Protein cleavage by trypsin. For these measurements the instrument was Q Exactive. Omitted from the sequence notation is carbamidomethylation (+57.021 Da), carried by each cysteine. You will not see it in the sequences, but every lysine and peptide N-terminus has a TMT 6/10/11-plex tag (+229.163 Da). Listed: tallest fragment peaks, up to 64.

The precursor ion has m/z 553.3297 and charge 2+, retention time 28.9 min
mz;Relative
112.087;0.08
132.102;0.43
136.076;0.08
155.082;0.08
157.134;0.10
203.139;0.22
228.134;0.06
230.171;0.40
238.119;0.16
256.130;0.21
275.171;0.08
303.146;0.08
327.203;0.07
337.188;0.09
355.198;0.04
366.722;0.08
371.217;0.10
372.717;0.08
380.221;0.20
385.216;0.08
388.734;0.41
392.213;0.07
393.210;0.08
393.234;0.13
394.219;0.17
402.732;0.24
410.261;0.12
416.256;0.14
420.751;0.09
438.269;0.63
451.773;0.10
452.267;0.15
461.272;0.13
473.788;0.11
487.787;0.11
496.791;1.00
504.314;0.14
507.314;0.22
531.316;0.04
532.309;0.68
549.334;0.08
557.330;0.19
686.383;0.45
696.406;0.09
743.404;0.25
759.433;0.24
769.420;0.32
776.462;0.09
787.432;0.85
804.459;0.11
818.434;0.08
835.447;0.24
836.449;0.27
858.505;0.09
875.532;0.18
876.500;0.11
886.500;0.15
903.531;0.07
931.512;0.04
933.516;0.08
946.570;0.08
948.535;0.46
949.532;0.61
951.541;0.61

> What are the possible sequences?
1. YRPGTVAL (0.95)

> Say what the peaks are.
b5-17 = 787.43, b2-17 = 532.31, b4-17 = 686.38, y1 = 132.10, intact tag = 230.17, b5^2+ = 402.73, y2 = 203.14, internal PGT = 256.13, y6 = 557.33, a6 = 875.53, b5-17^2+ = 394.22, internal PGT-18 = 238.12, b6-17 = 886.50, b6^2+ = 452.27, b1 = 393.23, b7^2+ = 487.79, b5 = 804.46, y7-17 = 696.41, a5 = 776.46, immonium R-17 = 112.09, immonium Y = 136.08, b2 = 549.33, b6 = 903.53, internal PGTV = 355.20

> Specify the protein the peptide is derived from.
Histone H3.3 (h3f3a, Q6PI20), residues 42 to 49; it is shared, with other genes numbering 5.

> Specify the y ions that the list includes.
y1, y2 and y6.

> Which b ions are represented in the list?
b1, b2, b5, b6 and b7.